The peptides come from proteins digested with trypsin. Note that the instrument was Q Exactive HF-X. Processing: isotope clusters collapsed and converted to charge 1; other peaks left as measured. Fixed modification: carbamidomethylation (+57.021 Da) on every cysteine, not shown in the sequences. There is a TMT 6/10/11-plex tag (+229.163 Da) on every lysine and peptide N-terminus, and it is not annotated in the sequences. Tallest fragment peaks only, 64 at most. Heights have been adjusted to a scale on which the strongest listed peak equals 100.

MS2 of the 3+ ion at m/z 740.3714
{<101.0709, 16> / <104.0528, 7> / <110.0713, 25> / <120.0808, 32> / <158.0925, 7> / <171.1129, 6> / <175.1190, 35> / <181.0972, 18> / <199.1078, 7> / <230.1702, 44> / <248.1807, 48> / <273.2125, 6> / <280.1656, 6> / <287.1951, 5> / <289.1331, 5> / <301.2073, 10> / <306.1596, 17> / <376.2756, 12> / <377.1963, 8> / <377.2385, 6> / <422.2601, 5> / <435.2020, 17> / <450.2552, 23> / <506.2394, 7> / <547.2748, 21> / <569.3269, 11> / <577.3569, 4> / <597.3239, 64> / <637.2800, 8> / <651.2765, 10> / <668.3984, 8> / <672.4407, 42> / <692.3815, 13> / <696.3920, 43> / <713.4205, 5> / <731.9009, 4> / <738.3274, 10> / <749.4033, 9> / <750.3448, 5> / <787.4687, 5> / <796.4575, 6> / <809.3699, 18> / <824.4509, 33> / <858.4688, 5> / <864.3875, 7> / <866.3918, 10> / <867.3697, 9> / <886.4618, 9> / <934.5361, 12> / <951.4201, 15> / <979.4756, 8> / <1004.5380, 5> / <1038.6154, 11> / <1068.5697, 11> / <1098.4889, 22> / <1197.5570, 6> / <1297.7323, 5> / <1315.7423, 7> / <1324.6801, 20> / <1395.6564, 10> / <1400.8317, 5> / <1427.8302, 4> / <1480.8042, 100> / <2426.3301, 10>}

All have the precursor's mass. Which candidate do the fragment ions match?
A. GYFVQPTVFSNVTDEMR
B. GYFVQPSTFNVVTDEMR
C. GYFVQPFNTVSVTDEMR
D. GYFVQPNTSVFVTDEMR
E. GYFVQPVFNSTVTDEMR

A = GYFVQPTVFSNVTDEMR. Compare the matched b and y ions: 15 for A, 11 for B, 12 for C, 11 for D and 11 for E.

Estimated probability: 0.99
Assigned peaks: 175.12 -> y1 | 306.16 -> y2 | 435.20 -> y3 | 651.28 -> y5 | 750.34 -> y6 | 864.39 -> y7 | 951.42 -> y8 | 1098.49 -> y9 | 1197.56 -> y10 | 1395.66 -> y12 | 287.20 -> b1 | 450.26 -> b2 | 597.32 -> b3 | 696.39 -> b4 | 824.45 -> b5 | 158.09 -> y1-NH3 | 289.13 -> y2-NH3 | 1004.54 -> b7-H2O | 422.26 -> a2 | 569.33 -> a3 | 668.40 -> a4 | 796.46 -> a5 | 101.07 -> Q immonium | 104.05 -> M immonium | 120.08 -> F immonium | 230.17 -> whole tag